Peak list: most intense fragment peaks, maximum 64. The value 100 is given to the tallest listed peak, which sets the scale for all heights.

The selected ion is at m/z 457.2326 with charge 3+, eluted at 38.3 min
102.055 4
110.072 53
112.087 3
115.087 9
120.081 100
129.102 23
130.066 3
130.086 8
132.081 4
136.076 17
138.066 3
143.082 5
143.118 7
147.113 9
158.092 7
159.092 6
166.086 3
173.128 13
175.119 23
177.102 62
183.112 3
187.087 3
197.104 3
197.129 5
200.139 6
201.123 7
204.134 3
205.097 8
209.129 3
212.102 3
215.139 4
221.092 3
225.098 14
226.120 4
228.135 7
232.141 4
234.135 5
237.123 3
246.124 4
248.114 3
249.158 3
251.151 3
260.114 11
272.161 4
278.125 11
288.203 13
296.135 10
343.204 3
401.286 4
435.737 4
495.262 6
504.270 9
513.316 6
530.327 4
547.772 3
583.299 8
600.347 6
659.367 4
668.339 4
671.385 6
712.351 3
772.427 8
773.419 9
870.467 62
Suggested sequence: GFASHPNEELLR [99%]
Mods: none
Elemental formula: C60H92N18O19
Precursor error: -1.9 ppm
Intensity explained: 64%
Backbone bonds with an ion: 9 of 11
Protein: Microsomal triglyceride transfer protein large subunit (MTTP, P55157)
Residues: 398-409
Taxon: Homo sapiens
Precursor neutral mass: 1368.676 Da
Identified fragments: y1 (175.12), y2 (288.20), y3 (401.29), y4 (530.33), y5 (659.37), y6 (773.42), y7 (870.47), y7 2+ (435.74), y8 2+ (504.27), y10 2+ (583.30), b2 (205.10), y1-NH3 (158.09), y8-H2O 2+ (495.26), b2-H2O (187.09), a2 (177.10), int SH-CO (197.10), int PN (212.10), int SH (225.10), int ASH-H2O (278.13), int ASH (296.14), E immonium (102.06), H immonium (110.07), R-NH3 immonium (112.09), F immonium (120.08)

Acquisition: Sample source (organism): Homo sapiens. Sample conditions: material: liver tissue; method: LC-MS/MS, Q Exactive HF. Spectra were acquired by HCD fragmentation.